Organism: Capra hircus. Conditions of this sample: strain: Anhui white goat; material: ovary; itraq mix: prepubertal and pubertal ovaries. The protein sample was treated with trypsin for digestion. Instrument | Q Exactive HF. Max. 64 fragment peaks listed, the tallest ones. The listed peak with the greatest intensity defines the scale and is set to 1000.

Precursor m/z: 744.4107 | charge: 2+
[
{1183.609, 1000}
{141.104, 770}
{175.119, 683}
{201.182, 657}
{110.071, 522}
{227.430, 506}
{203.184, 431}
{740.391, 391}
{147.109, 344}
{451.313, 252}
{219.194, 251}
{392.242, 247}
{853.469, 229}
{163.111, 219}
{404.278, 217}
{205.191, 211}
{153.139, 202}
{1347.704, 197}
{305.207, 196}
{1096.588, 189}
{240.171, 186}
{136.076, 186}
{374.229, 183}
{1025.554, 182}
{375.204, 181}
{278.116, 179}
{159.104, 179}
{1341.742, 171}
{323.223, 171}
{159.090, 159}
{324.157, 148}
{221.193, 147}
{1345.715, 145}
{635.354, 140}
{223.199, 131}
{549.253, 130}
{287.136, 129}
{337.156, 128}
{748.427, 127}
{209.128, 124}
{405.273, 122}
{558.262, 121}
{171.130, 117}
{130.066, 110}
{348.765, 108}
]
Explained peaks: y1+ = 175.119, y3+ = 375.204, y5+ = 635.354, y6+ = 748.427, y8+ = 1025.554, y9+ = 1096.588, b1+ = 392.242, b4+ = 740.391, b5+ = 853.469, y2-NH3+ = 287.136, immonium Y = 136.076
Putative peptide: (itraq8)-SAYNIFIAER
Certainty: 0.99
Mods: an iTRAQ 8-plex tag on the N-terminus
Formula: C61[13C]7H106N17[15N]O19
Theoretical neutral mass: 1486.8087 Da
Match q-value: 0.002